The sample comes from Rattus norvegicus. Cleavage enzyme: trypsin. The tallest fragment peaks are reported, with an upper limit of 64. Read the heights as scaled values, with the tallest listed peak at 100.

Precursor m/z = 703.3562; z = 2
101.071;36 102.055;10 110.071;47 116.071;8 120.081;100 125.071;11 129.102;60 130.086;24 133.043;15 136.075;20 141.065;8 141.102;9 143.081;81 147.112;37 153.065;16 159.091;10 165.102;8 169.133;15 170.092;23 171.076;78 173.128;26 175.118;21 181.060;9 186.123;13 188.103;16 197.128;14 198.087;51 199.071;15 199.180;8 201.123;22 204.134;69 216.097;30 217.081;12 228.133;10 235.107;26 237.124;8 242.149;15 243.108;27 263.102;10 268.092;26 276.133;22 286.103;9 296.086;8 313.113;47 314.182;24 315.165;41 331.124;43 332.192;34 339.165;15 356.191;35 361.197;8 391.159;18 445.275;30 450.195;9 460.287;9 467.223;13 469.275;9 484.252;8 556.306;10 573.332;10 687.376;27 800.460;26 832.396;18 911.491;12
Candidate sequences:
- (+57.02)-GTDFQLNQLQGK | leaning, 75%
- none of these | doubtful, 25%
Assigned peaks: 101.071 is Q immonium; 120.081 is F immonium; 129.102 is y1-H2O; 130.086 is y1-NH3; 147.112 is y1; 186.123 is y2-H2O; 188.103 is a2; 198.087 is b2-H2O; 204.134 is y2; 216.097 is b2; 313.113 is b3-H2O; 314.182 is y3-H2O; 315.165 is y3-NH3; 331.124 is b3; 332.192 is y3; 356.191 is internal-QLN; 391.159 is internal-DFQ; 445.275 is y4; 469.275 is internal-LNQL; 484.252 is internal-QLNQ; 556.306 is y5-NH3; 573.332 is y5; 687.376 is y6; 800.460 is y7; 911.491 is y8-NH3